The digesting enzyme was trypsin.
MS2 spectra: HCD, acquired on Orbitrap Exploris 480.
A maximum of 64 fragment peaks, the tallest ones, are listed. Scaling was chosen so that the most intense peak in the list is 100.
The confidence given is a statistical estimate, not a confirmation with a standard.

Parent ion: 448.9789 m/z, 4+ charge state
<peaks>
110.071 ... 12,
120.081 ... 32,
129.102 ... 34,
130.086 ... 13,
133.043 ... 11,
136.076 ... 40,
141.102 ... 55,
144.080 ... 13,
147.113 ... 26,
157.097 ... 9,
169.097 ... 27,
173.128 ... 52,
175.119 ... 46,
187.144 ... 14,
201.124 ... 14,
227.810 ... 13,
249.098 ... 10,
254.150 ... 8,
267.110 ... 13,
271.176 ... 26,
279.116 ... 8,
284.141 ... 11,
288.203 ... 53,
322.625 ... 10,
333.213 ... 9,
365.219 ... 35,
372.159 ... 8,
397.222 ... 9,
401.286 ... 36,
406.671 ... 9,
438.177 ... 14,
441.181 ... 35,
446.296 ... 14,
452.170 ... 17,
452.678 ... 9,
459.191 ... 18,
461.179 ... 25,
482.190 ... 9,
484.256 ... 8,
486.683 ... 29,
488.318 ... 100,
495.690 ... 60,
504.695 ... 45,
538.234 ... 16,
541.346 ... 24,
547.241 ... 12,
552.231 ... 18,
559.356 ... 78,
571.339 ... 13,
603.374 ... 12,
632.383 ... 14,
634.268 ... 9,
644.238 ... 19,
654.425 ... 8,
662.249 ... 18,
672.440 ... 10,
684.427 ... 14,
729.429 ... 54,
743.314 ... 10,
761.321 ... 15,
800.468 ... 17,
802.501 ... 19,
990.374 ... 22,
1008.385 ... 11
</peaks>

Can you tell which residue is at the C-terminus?
Arginine, i.e. R.

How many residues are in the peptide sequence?
It contains 15 residues.

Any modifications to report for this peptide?
Yep: carbamidomethylation on C7.

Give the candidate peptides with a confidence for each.
#1 EHEEHVC(cam)SILASLLR: secure, 99%

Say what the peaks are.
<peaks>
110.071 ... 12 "immonium H",
120.081 ... 32 "?",
129.102 ... 34 "?",
130.086 ... 13 "?",
133.043 ... 11 "immonium C(cam)",
136.076 ... 40 "?",
141.102 ... 55 "?",
144.080 ... 13 "?",
147.113 ... 26 "?",
157.097 ... 9 "?",
169.097 ... 27 "?",
173.128 ... 52 "int(SI-CO)",
175.119 ... 46 "y1",
187.144 ... 14 "?",
201.124 ... 14 "int(SI)",
227.810 ... 13 "?",
249.098 ... 10 "b2-H2O",
254.150 ... 8 "?",
267.110 ... 13 "b2",
271.176 ... 26 "y2-NH3",
279.116 ... 8 "?",
284.141 ... 11 "?",
288.203 ... 53 "y2",
322.625 ... 10 "b5-H2O++",
333.213 ... 9 "?",
365.219 ... 35 "?",
372.159 ... 8 "b6-H2O++",
397.222 ... 9 "?",
401.286 ... 36 "y3",
406.671 ... 9 "?",
438.177 ... 14 "?",
441.181 ... 35 "?",
446.296 ... 14 "?",
452.170 ... 17 "b7-H2O++",
452.678 ... 9 "?",
459.191 ... 18 "?",
461.179 ... 25 "b7++",
482.190 ... 9 "?",
484.256 ... 8 "?",
486.683 ... 29 "?",
488.318 ... 100 "y4",
495.690 ... 60 "b8-H2O++",
504.695 ... 45 "b8++",
538.234 ... 16 "?",
541.346 ... 24 "y5-H2O",
547.241 ... 12 "?",
552.231 ... 18 "b9-H2O++",
559.356 ... 78 "y5",
571.339 ... 13 "?",
603.374 ... 12 "?",
632.383 ... 14 "?",
634.268 ... 9 "?",
644.238 ... 19 "b5-H2O",
654.425 ... 8 "y6-H2O",
662.249 ... 18 "b5",
672.440 ... 10 "y6",
684.427 ... 14 "?",
729.429 ... 54 "?",
743.314 ... 10 "b6-H2O",
761.321 ... 15 "b6",
800.468 ... 17 "?",
802.501 ... 19 "?",
990.374 ... 22 "b8-H2O",
1008.385 ... 11 "b8"
</peaks>